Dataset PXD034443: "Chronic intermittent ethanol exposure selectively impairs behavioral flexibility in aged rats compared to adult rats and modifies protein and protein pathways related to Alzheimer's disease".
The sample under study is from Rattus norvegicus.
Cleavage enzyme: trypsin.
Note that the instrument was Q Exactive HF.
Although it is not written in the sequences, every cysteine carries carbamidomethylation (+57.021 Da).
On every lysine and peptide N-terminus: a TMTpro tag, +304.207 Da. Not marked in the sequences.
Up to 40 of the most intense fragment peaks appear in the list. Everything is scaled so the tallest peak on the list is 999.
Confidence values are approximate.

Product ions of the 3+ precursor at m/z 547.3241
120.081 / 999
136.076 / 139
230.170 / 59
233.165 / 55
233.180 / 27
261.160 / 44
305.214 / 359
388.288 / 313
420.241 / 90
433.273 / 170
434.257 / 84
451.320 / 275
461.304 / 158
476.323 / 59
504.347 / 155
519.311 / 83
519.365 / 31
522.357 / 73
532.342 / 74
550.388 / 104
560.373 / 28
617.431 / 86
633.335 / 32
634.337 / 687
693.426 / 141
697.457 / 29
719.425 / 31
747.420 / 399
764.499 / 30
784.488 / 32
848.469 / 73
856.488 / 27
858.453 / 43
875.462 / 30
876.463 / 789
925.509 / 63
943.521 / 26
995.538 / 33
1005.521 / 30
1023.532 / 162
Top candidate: none found